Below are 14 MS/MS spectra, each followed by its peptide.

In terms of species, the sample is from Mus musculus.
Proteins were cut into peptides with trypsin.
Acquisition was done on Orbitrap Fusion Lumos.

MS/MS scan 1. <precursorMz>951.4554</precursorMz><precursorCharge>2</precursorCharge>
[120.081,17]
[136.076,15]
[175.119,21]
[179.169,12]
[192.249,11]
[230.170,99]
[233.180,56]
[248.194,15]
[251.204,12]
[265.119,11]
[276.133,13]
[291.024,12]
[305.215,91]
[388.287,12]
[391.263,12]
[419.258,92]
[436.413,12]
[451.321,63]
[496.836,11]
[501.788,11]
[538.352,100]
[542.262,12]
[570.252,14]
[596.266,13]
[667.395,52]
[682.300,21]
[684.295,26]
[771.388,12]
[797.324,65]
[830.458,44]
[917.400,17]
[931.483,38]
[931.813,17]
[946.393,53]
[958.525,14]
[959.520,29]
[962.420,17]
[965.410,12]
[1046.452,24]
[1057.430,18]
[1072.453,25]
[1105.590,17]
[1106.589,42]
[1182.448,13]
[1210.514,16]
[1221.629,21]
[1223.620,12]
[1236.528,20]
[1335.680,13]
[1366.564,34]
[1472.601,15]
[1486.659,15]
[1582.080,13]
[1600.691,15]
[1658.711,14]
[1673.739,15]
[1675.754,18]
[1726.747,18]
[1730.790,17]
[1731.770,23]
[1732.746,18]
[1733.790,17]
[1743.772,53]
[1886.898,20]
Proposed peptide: [+304.2071]-NC[+45.9877]NDFQYESK[+304.2071] 0.90
Precursor neutral mass: 1900.896 Da
Peaks accounted for:
| m/z | ion |
|---|---|
| 538.352 | y2 |
| 419.258 | b1 |
| 305.215 | cleaved tag |
| 797.324 | b4 |
| 451.321 | y1 |
| 667.395 | y3 |
| 830.458 | y4 |
| 1072.453 | b6 |
| 682.300 | b3 |
| 1105.590 | y6 |
| 120.081 | immonium F |
| 136.076 | immonium Y |
| 958.525 | y5 |
| 391.263 | a1 |

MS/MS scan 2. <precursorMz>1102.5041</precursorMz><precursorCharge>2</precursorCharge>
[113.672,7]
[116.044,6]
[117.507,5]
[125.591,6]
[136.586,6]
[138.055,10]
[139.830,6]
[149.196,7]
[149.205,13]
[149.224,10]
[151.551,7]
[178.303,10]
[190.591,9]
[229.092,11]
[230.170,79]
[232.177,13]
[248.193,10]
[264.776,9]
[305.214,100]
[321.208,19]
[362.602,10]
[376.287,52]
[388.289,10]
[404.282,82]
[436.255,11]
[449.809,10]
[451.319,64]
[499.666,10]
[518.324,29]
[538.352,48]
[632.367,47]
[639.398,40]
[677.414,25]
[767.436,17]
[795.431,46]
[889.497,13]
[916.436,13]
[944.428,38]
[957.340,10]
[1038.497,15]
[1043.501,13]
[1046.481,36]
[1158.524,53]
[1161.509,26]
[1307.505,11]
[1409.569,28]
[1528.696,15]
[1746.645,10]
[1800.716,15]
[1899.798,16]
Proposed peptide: [+304.2071]-VNNYC[+45.9877]VDC[+45.9877]EETSK[+304.2071] 0.90
Precursor neutral mass: 2202.994 Da
Peaks accounted for:
| m/z | ion |
|---|---|
| 305.214 | cleaved tag |
| 404.282 | b1 |
| 451.319 | y1 |
| 1158.524 | b7 |
| 376.287 | a1 |
| 538.352 | y2 |
| 632.367 | b3 |
| 795.431 | b4 |
| 639.398 | y3 |
| 944.428 | b5 |
| 1046.481 | y6 |
| 518.324 | b2 |
| 1409.569 | y9 |
| 1161.509 | y7 |
| 767.436 | a4 |
| 1800.716 | y12 |
| 1043.501 | b6 |
| 916.436 | a5 |
| 229.092 | internal NN |

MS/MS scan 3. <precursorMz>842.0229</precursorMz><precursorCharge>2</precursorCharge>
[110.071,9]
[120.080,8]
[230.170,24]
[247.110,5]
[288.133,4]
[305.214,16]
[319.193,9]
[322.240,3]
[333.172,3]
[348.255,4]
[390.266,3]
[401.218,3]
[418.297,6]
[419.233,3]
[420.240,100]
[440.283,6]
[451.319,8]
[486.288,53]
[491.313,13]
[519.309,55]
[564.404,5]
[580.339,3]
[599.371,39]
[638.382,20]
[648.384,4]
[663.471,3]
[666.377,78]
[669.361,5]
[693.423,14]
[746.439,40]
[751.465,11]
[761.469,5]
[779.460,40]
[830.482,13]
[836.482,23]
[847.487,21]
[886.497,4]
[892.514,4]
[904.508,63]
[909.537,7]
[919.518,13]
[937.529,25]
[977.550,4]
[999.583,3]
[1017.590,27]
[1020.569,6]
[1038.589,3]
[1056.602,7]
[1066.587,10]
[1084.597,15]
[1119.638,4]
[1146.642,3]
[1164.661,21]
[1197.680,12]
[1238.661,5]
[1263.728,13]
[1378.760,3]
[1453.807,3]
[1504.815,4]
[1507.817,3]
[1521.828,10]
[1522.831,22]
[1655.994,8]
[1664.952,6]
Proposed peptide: (+304.21)-ITELMQVLK(+304.21) 0.90
Explained intensity: 6%
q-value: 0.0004
Precursor neutral mass: 1682.031 Da
Residues the ladder does not order: T2-E3
Peaks accounted for:
| m/z | ion |
|---|---|
| 305.214 | cleaved tag |
| 451.319 | y1 |
| 1020.569 | b6 |
| 418.297 | b1 |
| 564.404 | y2 |
| 761.469 | b4 |
| 892.514 | b5 |
| 1119.638 | b7 |
| 648.384 | b3 |
| 663.471 | y3 |

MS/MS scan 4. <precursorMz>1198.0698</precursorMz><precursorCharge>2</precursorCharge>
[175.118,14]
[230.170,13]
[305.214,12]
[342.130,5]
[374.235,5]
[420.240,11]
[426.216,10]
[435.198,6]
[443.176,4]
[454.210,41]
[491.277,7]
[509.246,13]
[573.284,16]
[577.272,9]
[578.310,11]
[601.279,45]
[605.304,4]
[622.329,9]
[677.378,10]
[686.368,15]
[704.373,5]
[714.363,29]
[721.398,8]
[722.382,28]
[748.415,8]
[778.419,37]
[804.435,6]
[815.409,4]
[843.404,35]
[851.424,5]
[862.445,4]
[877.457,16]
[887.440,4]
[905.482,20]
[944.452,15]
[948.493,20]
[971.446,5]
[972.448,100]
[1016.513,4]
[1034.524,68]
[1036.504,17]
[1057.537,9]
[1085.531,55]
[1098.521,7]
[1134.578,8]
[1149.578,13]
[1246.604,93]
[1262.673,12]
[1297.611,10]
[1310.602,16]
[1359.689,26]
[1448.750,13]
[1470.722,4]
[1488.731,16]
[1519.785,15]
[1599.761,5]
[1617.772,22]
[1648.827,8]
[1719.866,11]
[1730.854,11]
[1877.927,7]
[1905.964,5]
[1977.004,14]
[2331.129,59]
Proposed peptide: [+304.2071]-C[+45.9877]FIEEIPDETM[+15.9949]VIGNYR 0.90
Precursor neutral mass: 2394.125 Da
Peaks accounted for:
| m/z | ion |
|---|---|
| 972.448 | b5 |
| 1246.604 | y11-CH4SO |
| 1034.524 | y9-CH4SO |
| 1085.531 | b6 |
| 601.279 | b2 |
| 454.210 | b1 |
| 843.404 | b4 |
| 714.363 | b3 |
| 1359.689 | y12-CH4SO |
| 1617.772 | y14-CH4SO |
| 905.482 | y8-CH4SO |
| 1310.602 | y11 |
| 573.284 | a2 |
| 1488.731 | y13-CH4SO |
| 944.452 | a5 |
| 686.368 | a3 |
| 175.118 | y1 |
| 509.246 | y4 |
| 305.214 | cleaved tag |
| 1730.854 | y15-CH4SO |
| 426.216 | a1 |
| 1297.611 | b8 |
| 622.329 | y5 |
| 1057.537 | a6 |
| 721.398 | y6 |
| 1098.521 | y9 |
| 1877.927 | y16-CH4SO |
| 804.435 | y7-CH4SO |
| 435.198 | y3-NH3 |
| 704.373 | y6-NH3 |
| 342.130 | internal PDE |
| 443.176 | internal PDET |
| 605.304 | y5-NH3 |
| 815.409 | a4 |

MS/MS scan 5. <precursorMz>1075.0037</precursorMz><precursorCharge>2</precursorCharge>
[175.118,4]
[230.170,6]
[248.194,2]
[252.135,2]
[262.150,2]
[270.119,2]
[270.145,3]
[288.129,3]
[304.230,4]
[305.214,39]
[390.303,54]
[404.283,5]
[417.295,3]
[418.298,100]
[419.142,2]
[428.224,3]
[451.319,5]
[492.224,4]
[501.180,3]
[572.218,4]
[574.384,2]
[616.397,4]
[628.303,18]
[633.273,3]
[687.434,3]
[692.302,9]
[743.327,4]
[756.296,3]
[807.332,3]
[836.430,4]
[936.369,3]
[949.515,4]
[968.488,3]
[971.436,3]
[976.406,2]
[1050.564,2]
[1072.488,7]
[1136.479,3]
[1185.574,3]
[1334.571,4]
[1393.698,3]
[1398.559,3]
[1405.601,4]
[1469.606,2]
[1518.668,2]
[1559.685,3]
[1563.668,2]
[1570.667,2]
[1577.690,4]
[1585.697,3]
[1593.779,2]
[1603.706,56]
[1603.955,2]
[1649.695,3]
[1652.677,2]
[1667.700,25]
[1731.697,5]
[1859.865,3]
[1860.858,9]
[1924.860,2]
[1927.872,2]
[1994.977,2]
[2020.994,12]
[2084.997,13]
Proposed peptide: [+304.2071]-IPTAC[+45.9877]ITVEDAEM[+15.9949]M[+15.9949]SR 0.90
Precursor neutral mass: 2147.993 Da
Peaks accounted for:
| m/z | ion |
|---|---|
| 418.298 | b1 |
| 390.303 | a1 |
| 305.214 | cleaved tag |
| 1667.700 | y15-CH4SO |
| 692.302 | y6-CH4SO |
| 1731.697 | y15 |
| 836.430 | b5 |
| 492.224 | y4-CH4SO |
| 616.397 | b3 |
| 949.515 | b6 |
| 175.118 | y1 |
| 687.434 | b4 |
| 1136.479 | y10-CH4SO |
| 807.332 | y7-CH4SO |
| 936.369 | y8-CH4SO |
| 270.145 | internal PTA |
| 1393.698 | b10 |
| 756.296 | y6 |
| 1398.559 | y12-CH4SO |
| 633.273 | internal PTAC[+45.9877]IT |
| 262.150 | y2 |
| 419.142 | internal PTAC[+45.9877] |
| 252.135 | internal PTA-H2O |
| 1050.564 | b7 |
| 1593.779 | b12 |
| 1469.606 | y13-CH4SO |

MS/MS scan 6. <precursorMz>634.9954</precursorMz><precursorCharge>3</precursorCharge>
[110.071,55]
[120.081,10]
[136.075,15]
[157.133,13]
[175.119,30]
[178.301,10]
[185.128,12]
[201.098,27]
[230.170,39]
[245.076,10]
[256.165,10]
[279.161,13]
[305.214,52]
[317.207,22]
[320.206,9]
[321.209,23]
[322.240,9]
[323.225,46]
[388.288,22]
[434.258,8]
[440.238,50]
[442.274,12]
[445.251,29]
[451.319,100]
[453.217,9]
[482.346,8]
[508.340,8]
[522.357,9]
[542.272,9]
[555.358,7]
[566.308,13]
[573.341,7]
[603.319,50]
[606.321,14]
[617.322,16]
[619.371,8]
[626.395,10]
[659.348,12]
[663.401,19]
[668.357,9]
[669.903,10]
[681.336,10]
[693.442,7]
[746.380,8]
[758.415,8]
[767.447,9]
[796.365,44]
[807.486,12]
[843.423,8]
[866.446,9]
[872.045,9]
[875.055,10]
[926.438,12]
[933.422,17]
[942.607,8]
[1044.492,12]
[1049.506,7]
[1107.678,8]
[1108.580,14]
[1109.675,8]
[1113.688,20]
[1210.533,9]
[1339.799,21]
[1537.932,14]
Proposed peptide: [+304.2071]-QC[+45.9877]VDHYNEIK[+304.2071] 0.90
Precursor neutral mass: 1901.964 Da
Peaks accounted for:
| m/z | ion |
|---|---|
| 451.319 | y1 |
| 110.071 | immonium H |
| 305.214 | cleaved tag |
| 796.365 | b4 |
| 933.422 | b5 |
| 136.075 | immonium Y |
| 807.486 | y4 |
| 681.336 | b3 |
| 1210.533 | b7 |
| 693.442 | y3 |

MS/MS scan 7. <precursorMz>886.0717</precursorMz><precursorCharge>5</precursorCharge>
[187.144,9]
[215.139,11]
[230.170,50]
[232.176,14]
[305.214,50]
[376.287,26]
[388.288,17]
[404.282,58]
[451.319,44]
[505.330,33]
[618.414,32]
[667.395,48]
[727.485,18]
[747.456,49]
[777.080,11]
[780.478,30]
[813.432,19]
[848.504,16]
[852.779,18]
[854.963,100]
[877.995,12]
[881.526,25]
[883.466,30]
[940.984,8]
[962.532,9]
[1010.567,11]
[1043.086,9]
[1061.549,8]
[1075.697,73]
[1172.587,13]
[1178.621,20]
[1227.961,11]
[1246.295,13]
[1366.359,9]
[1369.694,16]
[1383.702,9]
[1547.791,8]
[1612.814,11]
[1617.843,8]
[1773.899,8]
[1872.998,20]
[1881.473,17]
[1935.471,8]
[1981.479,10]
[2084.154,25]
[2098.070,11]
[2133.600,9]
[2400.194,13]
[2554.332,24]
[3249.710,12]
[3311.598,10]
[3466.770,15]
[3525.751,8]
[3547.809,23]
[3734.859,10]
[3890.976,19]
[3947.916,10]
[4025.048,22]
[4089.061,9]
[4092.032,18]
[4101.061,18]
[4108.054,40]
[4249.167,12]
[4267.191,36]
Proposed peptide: [+304.2071]-VTLETNTDC[+45.9877]LK[+304.2071]PEEDRNK[+304.2071]ENQETLESK[+304.2071] 0.90
Precursor neutral mass: 4425.322 Da
Peaks accounted for:
| m/z | ion |
|---|---|
| 404.282 | b1 |
| 305.214 | cleaved tag |
| 747.456 | b4 |
| 667.395 | y3 |
| 451.319 | y1 |
| 505.330 | b2 |
| 618.414 | b3 |
| 780.478 | y4 |
| 376.287 | a1 |
| 881.526 | y5 |
| 2084.154 | y12 |
| 2554.332 | y16 |
| 1872.998 | b11 |
| 1178.621 | b8 |
| 848.504 | b5 |
| 1010.567 | y6 |

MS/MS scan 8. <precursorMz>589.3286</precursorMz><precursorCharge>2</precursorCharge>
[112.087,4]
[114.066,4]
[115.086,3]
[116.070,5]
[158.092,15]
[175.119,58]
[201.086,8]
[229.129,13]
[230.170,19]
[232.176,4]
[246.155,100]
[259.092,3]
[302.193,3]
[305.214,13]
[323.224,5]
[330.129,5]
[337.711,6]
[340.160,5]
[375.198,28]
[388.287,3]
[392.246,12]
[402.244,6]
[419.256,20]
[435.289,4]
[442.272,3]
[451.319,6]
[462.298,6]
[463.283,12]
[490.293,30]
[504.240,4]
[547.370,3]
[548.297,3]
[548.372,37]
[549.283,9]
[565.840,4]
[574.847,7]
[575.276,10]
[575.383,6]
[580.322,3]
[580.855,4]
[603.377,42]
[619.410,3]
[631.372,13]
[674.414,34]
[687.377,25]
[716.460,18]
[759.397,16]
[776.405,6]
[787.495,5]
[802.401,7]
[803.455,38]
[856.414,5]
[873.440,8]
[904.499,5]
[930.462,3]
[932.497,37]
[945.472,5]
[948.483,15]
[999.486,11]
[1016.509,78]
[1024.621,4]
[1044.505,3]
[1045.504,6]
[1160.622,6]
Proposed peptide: (+304.21)-NALAEEAR 0.99
Explained intensity: 56%
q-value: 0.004
Precursor neutral mass: 1176.643 Da
Residues the ladder does not order: none
Peaks accounted for:
| m/z | ion |
|---|---|
| 246.155 | y2 |
| 175.119 | y1 |
| 603.377 | b3 |
| 803.455 | b5 |
| 932.497 | b6 |
| 674.414 | b4 |
| 490.293 | b2 |
| 375.198 | y3 |
| 419.256 | b1 |
| 759.397 | y7 |
| 158.092 | y1-NH3 |
| 229.129 | y2-NH3 |
| 305.214 | cleaved tag |
| 575.276 | y5 |
| 201.086 | internal AE |
| 462.298 | a2 |
| 575.383 | a3 |
| 330.129 | internal AEE |
| 904.499 | a6 |
| 504.240 | y4 |
| 112.087 | immonium R-NH3 |
| 259.092 | internal EE |
| 580.322 | p-H2O++ |

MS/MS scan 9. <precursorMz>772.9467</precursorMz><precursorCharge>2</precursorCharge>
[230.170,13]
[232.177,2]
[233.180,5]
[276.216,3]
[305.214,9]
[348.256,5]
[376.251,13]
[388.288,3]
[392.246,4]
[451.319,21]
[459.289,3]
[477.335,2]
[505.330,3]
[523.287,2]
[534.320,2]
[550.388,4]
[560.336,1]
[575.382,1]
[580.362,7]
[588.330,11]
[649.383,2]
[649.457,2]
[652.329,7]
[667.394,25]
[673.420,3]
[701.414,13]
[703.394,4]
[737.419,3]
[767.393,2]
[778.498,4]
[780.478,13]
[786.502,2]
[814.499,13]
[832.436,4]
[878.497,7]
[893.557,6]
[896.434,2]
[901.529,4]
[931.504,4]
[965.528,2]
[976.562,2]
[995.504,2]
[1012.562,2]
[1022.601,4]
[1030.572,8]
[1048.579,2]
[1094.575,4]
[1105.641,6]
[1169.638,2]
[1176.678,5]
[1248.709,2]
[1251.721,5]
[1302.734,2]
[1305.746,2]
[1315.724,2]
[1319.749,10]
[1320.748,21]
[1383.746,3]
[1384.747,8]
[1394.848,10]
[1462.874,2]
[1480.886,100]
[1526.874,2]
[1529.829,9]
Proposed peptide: (+304.21)-AM(+15.99)EIISEK(+304.21) 0.99
Explained intensity: 41%
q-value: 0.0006
Precursor neutral mass: 1543.879 Da
Residues the ladder does not order: none
Peaks accounted for:
| m/z | ion |
|---|---|
| 667.394 | y3 |
| 451.319 | y1 |
| 376.251 | b1 |
| 780.478 | y4 |
| 814.499 | b5-CH4SO |
| 701.414 | b4-CH4SO |
| 588.330 | b3-CH4SO |
| 305.214 | cleaved tag |
| 1030.572 | b7-CH4SO |
| 652.329 | b3 |
| 580.362 | y2 |
| 878.497 | b5 |
| 1105.641 | y7-CH4SO |
| 893.557 | y5 |
| 348.256 | a1 |
| 1094.575 | b7 |
| 901.529 | b6-CH4SO |
| 1022.601 | y6 |
| 459.289 | b2-CH4SO |
| 523.287 | b2 |
| 1169.638 | y7 |
| 965.528 | b6 |
| 649.383 | y3-H2O |

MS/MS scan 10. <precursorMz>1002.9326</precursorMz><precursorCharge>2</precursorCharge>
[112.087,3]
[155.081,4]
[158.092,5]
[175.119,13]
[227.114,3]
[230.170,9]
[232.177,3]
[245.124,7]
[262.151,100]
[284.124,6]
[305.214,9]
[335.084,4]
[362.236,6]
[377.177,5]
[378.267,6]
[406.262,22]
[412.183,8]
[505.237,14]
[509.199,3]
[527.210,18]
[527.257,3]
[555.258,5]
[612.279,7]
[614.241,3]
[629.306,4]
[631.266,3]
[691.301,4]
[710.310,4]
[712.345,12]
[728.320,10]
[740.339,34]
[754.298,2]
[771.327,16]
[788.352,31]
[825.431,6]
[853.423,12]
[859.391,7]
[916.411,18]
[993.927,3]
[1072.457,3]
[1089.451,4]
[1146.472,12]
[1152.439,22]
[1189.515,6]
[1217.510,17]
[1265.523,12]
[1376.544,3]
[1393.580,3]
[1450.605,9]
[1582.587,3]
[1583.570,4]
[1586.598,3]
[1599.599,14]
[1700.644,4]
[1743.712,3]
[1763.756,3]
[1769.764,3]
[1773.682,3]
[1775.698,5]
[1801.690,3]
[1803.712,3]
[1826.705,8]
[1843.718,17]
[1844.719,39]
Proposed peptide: [+304.2071]-TC[+45.9877]GQIC[+45.9877]SGAPGEQDSR 0.90
Precursor neutral mass: 2003.851 Da
Peaks accounted for:
| m/z | ion |
|---|---|
| 262.151 | y2 |
| 740.339 | b4 |
| 788.352 | y7 |
| 406.262 | b1 |
| 1152.439 | y11 |
| 527.210 | internal PGEQD |
| 916.411 | y9 |
| 1217.510 | b9 |
| 771.327 | y7-NH3 |
| 1599.599 | y15 |
| 505.237 | y4 |
| 175.119 | y1 |
| 1265.523 | y12 |
| 853.423 | b5 |
| 1146.472 | b8 |
| 712.345 | a4 |
| 1450.605 | y14 |
| 305.214 | cleaved tag |
| 412.183 | internal PGEQ |
| 859.391 | y8 |
| 245.124 | y2-NH3 |
| 612.279 | b3 |
| 825.431 | a5 |
| 284.124 | internal PGE |
| 378.267 | a1 |
| 1189.515 | a9 |
| 158.092 | y1-NH3 |
| 377.177 | y3 |
| 555.258 | b2 |
| 691.301 | y6 |
| 335.084 | internal C[+45.9877]GQ |
| 155.081 | internal PG |
| 1089.451 | b7 |
| 1393.580 | y13 |
| 993.927 | p-H2O++ |
| 1582.587 | y15-NH3 |
| 1743.712 | b14 |
| 614.241 | internal PGEQDS |
| 112.087 | immonium R-NH3 |
| 1376.544 | y13-NH3 |

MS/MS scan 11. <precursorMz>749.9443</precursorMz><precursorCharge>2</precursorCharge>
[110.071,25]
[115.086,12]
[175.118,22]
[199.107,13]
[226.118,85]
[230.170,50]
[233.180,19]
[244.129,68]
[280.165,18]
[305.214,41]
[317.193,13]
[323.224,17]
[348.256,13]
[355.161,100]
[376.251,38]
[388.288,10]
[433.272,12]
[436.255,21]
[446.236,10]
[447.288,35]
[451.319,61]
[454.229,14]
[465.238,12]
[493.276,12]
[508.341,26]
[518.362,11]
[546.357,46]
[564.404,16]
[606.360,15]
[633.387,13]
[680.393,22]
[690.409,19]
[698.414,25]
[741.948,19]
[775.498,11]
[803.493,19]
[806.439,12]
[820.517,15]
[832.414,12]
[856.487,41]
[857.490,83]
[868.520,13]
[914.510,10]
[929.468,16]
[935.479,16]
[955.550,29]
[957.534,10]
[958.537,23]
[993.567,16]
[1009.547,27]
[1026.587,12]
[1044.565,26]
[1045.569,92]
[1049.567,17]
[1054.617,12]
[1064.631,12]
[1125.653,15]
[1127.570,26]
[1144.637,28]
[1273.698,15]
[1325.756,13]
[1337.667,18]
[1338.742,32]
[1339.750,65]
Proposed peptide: (+304.21)-MGLAEEIK(+304.21) 0.90
Explained intensity: 12%
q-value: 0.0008
Precursor neutral mass: 1497.874 Da
Residues the ladder does not order: A4-E5
Peaks accounted for:
| m/z | ion |
|---|---|
| 451.319 | y1 |
| 305.214 | cleaved tag |
| 436.255 | b1 |
| 935.479 | b6 |
| 564.404 | y2 |
| 606.360 | b3 |
| 493.276 | b2 |
| 806.439 | b5 |

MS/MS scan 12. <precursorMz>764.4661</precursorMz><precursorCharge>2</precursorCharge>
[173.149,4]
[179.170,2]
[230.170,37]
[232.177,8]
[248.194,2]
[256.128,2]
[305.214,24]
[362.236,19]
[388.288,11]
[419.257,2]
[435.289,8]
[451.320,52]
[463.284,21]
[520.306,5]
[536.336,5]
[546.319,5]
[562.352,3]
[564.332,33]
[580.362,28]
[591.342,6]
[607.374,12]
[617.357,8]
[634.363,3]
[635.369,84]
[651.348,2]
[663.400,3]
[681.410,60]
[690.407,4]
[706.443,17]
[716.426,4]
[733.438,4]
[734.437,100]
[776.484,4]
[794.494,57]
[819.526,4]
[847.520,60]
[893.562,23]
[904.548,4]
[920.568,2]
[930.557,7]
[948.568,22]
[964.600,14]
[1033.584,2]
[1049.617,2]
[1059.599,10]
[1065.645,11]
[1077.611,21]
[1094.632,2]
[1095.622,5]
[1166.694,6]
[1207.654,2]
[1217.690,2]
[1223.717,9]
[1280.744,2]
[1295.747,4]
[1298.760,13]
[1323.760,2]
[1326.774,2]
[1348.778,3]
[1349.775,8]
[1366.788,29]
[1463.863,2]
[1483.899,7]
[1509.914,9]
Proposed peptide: (+304.21)-GTTAVLTEK(+304.21) 0.99
Explained intensity: 78%
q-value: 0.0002
Precursor neutral mass: 1526.918 Da
Residues the ladder does not order: none
Peaks accounted for:
| m/z | ion |
|---|---|
| 734.437 | b5 |
| 635.369 | b4 |
| 847.520 | b6 |
| 681.410 | y3 |
| 794.494 | y4 |
| 451.320 | y1 |
| 564.332 | b3 |
| 580.362 | y2 |
| 305.214 | cleaved tag |
| 893.562 | y5 |
| 948.568 | b7 |
| 463.284 | b2 |
| 1077.611 | b8 |
| 362.236 | b1 |
| 706.443 | a5 |
| 964.600 | y6 |
| 607.374 | a4 |
| 1065.645 | y7 |
| 1059.599 | b8-H2O |
| 617.357 | b4-H2O |
| 435.289 | a2 |
| 930.557 | b7-H2O |
| 1166.694 | y8 |
| 536.336 | a3 |
| 546.319 | b3-H2O |
| 819.526 | a6 |
| 776.484 | y4-H2O |
| 716.426 | b5-H2O |
| 663.400 | y3-H2O |
| 562.352 | y2-H2O |
| 1049.617 | a8 |
| 920.568 | a7 |

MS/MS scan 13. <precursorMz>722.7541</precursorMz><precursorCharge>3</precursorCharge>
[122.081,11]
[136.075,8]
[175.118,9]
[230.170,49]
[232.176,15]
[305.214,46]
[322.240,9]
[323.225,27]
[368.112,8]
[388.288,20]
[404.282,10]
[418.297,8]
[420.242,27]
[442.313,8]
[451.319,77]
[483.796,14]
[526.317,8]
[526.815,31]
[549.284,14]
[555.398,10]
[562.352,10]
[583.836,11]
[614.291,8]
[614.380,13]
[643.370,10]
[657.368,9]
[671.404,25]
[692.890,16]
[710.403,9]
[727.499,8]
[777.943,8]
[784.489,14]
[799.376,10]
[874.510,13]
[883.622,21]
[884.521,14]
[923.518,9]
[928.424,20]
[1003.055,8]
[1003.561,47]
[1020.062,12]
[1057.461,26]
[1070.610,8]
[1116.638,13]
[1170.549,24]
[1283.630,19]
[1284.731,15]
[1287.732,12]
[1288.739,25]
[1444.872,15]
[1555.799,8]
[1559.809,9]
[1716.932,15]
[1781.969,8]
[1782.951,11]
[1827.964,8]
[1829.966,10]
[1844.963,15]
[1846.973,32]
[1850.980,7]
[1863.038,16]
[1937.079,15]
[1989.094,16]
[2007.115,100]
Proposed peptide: (+304.21)-DESYEELLK(+304.21)K(+304.21) 0.99
Explained intensity: 28%
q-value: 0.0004
Precursor neutral mass: 2165.240 Da
Residues the ladder does not order: S3-Y4
Peaks accounted for:
| m/z | ion |
|---|---|
| 451.319 | y1 |
| 305.214 | cleaved tag |
| 420.242 | b1 |
| 1057.461 | b6 |
| 1170.549 | b7 |
| 883.622 | y2 |
| 928.424 | b5 |
| 1283.630 | b8 |
| 549.284 | b2 |
| 555.398 | y4++ |
| 799.376 | b4 |
| 136.075 | immonium Y |
| 442.313 | y2++ |

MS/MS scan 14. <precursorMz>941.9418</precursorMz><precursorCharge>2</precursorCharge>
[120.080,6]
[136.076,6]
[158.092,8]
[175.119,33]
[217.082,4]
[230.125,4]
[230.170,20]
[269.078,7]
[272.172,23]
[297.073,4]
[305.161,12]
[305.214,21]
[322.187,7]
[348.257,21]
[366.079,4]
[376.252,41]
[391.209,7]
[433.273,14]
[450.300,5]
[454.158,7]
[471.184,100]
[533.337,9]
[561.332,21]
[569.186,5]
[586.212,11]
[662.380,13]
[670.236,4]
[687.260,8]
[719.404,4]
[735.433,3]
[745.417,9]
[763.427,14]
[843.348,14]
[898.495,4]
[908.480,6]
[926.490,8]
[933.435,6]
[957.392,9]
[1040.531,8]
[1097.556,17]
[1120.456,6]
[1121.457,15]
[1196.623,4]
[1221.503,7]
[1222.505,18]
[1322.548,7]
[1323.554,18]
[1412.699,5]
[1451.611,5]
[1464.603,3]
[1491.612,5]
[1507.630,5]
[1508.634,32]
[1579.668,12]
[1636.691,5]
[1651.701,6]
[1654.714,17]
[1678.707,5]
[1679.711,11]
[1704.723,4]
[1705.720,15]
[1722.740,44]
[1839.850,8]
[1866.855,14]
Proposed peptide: [+304.2071]-AGQTTYNGVTDC[+45.9877]FR 0.90
Precursor neutral mass: 1881.869 Da
Peaks accounted for:
| m/z | ion |
|---|---|
| 471.184 | y3 |
| 376.252 | b1 |
| 175.119 | y1 |
| 305.214 | cleaved tag |
| 561.332 | b3 |
| 348.257 | a1 |
| 1097.556 | b8 |
| 433.273 | b2 |
| 843.348 | y7 |
| 763.427 | b5 |
| 662.380 | b4 |
| 305.161 | y2-NH3 |
| 586.212 | y4 |
| 745.417 | b5-H2O |
| 957.392 | y8 |
| 533.337 | a3 |
| 687.260 | y5 |
| 1040.531 | b7 |
| 926.490 | b6 |
| 158.092 | y1-NH3 |
| 269.078 | internal C[+45.9877]F-CO |
| 322.187 | y2 |
| 454.158 | y3-NH3 |
| 1221.503 | y10 |
| 1322.548 | y11 |
| 1120.456 | y9 |
| 136.076 | immonium Y |
| 933.435 | p-NH3++ |
| 120.080 | immonium F |
| 908.480 | b6-H2O |
| 1412.699 | b11 |
| 569.186 | y4-NH3 |
| 1507.630 | y13 |
| 217.082 | internal TD |
| 670.236 | y5-NH3 |
| 898.495 | a6 |
| 1196.623 | b9 |
| 297.073 | internal C[+45.9877]F |
| 366.079 | internal TDC[+45.9877] |
| 735.433 | a5 |